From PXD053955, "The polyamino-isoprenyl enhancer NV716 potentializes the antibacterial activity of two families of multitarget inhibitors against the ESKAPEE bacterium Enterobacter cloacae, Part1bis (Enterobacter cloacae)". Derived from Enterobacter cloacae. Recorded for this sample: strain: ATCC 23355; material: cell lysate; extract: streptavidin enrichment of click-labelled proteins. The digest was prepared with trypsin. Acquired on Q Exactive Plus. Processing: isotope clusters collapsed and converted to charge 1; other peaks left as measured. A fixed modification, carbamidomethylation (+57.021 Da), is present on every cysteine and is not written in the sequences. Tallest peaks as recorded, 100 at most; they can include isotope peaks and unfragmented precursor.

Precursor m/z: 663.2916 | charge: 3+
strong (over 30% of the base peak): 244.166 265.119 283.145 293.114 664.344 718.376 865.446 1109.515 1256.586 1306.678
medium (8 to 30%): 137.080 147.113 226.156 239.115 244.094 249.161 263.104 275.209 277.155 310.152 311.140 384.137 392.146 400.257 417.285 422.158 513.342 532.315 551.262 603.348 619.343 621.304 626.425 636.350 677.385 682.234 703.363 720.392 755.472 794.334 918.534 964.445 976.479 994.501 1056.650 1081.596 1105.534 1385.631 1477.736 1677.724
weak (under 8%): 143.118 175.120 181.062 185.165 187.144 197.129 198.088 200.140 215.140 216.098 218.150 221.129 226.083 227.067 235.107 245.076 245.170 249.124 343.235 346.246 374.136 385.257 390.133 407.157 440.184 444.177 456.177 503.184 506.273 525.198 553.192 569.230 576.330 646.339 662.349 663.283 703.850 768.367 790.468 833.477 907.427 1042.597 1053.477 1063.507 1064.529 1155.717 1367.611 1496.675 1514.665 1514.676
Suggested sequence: YFYEEFDEFDADAAKK (very strong, 99%)
Mods: none
Chemical formula: C93H122N18O31
Precursor error: +0.3 ppm
Bond coverage: 13 of 15
Stretches of unproven order: Y1-F2, D7-E8
Peak identities: y1 147.113, y2 275.209, a2 283.145, b2 311.140, y3 346.246, int(EFD-H2O) 374.136, int(EFD) 392.146, y4-NH3 400.257, y4 417.285, int(YEE) 422.158, int(FYE) 440.184, y5 532.315, int(FYEE) 569.230, y6 603.348, y7 718.376, y8 865.446, y9-H2O 976.479, y10 1109.515, y11 1256.586, y12-H2O 1367.611, y12 1385.631, y13 1514.665, y14 1677.724